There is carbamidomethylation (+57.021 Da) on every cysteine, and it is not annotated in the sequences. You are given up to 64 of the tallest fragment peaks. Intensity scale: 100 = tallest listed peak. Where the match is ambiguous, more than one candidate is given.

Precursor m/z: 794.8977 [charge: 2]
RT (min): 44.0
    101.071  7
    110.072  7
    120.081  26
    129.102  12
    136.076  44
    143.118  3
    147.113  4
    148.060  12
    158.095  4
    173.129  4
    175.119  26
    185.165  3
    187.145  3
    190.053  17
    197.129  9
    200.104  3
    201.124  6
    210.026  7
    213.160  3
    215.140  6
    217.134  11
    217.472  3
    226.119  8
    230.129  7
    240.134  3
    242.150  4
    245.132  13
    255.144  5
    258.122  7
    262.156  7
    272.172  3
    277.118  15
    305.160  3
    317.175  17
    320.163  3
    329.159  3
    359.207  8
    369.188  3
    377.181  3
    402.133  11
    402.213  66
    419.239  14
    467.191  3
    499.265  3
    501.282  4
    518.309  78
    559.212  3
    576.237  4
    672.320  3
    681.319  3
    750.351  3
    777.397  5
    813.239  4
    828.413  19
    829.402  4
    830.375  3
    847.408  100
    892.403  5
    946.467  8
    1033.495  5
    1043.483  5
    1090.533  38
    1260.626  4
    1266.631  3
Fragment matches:
y1 +R: 175.12
y2 +P: 272.17
y7: 750.35
y8 +P: 847.41
y9 +V: 946.47
y10 +S: 1033.50
y11 +G: 1090.53
y13 +GL: 1260.63
b2 +WA: 258.12
b3 +A: 329.16
b5 +GL: 499.27
y1-NH3: 158.10
y2-NH3: 255.14
y3-NH3: 369.19
y8-H2O: 829.40
y8-NH3: 830.38
a2: 230.13
internal-AAG: 200.10
internal-AGL: 242.15
internal-PGSYGN: 576.24
immonium Y: 136.08
Putative peptide: WAAGLGSVPGSYGNPR (confidence 99%)
Modified residues: none | Molecular formula: C71H105N21O21 | Calculated monoisotopic mass: 1587.7794 Da | Error: +0.9 ppm | Bond coverage: 9 of 15 | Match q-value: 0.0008 | Protein: B-lymphocyte antigen CD19 (Cd19, P25918) | Taxon: Mus musculus

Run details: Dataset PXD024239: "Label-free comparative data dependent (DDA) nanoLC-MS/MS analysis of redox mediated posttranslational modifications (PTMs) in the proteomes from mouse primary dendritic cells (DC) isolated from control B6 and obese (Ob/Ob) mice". The sample analysed here came from Mus musculus. Cleavage enzyme: trypsin. The instrument was Q Exactive HF.